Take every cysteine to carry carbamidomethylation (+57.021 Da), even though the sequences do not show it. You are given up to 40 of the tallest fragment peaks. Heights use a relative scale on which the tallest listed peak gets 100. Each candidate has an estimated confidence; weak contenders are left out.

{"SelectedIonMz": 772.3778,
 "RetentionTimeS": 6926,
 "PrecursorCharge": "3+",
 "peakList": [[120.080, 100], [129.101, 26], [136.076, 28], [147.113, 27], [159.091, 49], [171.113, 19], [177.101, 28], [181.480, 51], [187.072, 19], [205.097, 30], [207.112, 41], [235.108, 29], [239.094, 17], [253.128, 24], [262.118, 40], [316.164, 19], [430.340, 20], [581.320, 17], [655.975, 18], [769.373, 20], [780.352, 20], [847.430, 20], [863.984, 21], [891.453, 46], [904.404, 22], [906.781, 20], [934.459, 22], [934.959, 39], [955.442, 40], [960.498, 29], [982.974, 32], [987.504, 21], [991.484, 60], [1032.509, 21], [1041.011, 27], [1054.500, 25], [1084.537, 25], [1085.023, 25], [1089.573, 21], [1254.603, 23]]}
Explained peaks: 147.113: y1, 847.430: y14^2+, 934.459: y16^2+, 991.484: y17^2+, 1041.011: y18^2+, 1084.537: y19^2+, 235.108: b2, 1085.023: b19^2+, 129.101: y1-H2O, 982.974: y17-NH3^2+, 1032.509: y18-NH3^2+, 316.164: b3-H2O, 207.112: a2, 120.080: F immonium, 136.076: Y immonium, 934.959: y16^2+ isotope
Best candidate: FSVNSSSESLNHLLYDEFVK (prob. 0.90)
Modified residues: none
Chemical formula: C104H155N25O35
Calculated mass: 2314.1117 Da
Precursor error: -0.1 ppm
Matched intensity: 46%
Backbone bonds with an ion: 6 of 19
Precursor neutral mass: 2314.112 Da
Specificity: one end was not made by the enzyme
Order not shown by the fragments: S7-V19

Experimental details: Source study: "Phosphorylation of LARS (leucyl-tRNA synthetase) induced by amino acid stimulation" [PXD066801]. This one is from Homo sapiens. Recorded for this sample: strain: HEK293T; material: cells; genotype: overexpression of FLAG-tagged LARS; extract: anti-FLAG affinity purification, in-gel digest of LARS band. Enzyme: trypsin. Spectra were acquired on Orbitrap Eclipse.